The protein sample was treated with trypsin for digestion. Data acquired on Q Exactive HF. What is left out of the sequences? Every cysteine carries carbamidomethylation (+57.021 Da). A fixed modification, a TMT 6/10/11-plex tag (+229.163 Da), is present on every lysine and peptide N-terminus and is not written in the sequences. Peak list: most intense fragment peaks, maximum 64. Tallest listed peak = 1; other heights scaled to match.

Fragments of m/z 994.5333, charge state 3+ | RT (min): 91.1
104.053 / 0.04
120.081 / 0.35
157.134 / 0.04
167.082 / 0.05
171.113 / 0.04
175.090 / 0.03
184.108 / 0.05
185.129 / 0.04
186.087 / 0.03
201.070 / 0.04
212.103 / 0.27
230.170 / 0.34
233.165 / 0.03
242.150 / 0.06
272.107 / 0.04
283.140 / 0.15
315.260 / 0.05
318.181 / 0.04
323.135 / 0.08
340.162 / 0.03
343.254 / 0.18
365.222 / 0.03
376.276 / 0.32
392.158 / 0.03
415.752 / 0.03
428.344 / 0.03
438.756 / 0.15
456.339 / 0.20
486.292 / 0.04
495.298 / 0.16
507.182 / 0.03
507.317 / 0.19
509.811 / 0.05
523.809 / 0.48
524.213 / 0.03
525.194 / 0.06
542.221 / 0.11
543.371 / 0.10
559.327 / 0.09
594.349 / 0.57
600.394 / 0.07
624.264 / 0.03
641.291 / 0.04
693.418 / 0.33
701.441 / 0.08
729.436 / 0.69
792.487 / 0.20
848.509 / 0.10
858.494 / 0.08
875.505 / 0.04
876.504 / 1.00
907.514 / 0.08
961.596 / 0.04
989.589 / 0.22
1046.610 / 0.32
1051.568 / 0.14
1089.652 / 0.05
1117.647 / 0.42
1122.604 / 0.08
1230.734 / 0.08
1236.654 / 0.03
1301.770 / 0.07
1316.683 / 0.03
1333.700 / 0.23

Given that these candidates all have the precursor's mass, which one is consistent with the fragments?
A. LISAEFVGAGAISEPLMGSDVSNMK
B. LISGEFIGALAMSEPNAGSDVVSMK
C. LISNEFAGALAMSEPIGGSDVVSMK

B
b and y ions matched: 8 for A, 21 for B and 10 for C.

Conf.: near certain, 99%
Annotated peaks: 104.053 immonium M; 120.081 immonium F; 157.134 int AL-CO; 171.113 int IG; 184.108 int PN-CO; 185.129 int AL; 186.087 int NA; 212.103 int PN; 230.170 tag ion; 242.150 int IGA; 283.140 int PNA; 315.260 a1; 318.181 int FIG; 340.162 int PNAG; 343.254 b1; 376.276 y1; 428.344 a2; 456.339 b2; 507.317 y2; 542.221 int PNAGSD; 543.371 b3; 594.349 y3; 600.394 b4; 693.418 y4; 701.441 a5; 729.436 b5; 792.487 y5; 848.509 a6; 858.494 b6-H2O; 876.504 b6; 907.514 y6; 961.596 a7; 989.589 b7; 1046.610 b8; 1051.568 y8; 1089.652 a9; 1117.647 b9; 1122.604 y9; 1230.734 b10; 1236.654 y10; 1301.770 b11; 1316.683 y11-NH3; 1333.700 y11